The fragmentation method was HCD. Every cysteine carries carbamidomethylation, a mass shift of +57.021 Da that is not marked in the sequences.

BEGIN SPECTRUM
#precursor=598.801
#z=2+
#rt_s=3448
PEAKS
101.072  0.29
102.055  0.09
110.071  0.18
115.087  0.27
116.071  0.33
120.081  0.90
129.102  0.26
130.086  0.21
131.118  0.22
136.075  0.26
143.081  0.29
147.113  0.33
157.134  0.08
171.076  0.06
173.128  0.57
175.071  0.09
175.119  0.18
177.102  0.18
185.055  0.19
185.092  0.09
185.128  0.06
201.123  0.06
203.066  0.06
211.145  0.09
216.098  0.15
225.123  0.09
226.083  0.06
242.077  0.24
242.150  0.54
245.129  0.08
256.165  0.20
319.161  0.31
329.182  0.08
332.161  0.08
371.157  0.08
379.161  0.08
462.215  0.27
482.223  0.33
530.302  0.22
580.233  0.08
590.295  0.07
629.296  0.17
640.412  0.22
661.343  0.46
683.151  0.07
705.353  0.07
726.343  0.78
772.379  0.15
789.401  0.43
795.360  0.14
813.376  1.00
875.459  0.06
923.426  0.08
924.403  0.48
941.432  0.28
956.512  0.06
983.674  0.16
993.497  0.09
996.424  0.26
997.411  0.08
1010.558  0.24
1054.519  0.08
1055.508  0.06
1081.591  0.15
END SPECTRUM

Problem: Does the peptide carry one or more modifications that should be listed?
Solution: No, there is none to report.

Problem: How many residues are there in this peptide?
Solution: Peptide length = 11 residues.

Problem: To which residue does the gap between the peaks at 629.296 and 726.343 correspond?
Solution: The step is 97.047; proline (P) has residue mass 97.053 and matches it.

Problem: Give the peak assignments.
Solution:
  147.113 y(1) +K
  319.161 y(3) +GD
  482.223 y(4) +Y
  629.296 y(5) +F
  726.343 y(6) +P
  813.376 y(7) +S
  941.432 y(8) +Q
  1054.519 y(9) +L
  143.081 b(2) +AA
  256.165 b(3) +L
  129.102 y(1)-H2O
  130.086 y(1)-NH3
  795.360 y(7)-H2O
  923.426 y(8)-H2O
  924.403 y(8)-NH3
  462.215 y(8)-H2O++
  115.087 a(2)
  157.134 int. AL-CO
  185.092 int. SP
  185.128 int. AL
  216.098 int. QS
  242.150 int. LQ
  245.129 int. PF
  329.182 int. LQS
  332.161 int. SPF
  101.072 imm Q
  120.081 imm F
  136.075 imm Y

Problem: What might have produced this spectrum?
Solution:
#1 AALQSPFYGDK (99%)

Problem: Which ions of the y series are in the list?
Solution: y1, y3, y4, y5, y6, y7, y8 and y9.

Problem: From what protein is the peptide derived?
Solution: Serine/threonine-protein kinase Nek6 (NEK6, Q9HC98), residues 241 to 251; the same sequence is also encoded elsewhere (other genes: 1).

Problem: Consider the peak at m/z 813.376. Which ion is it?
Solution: m/z: 813.376 | Ion: y(7) | Description: the last 7 residues (SPFYGDK), charge 1+

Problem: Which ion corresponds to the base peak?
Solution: That peak, m/z 813.376, is y(7): the last 7 residues (SPFYGDK), charge 1+.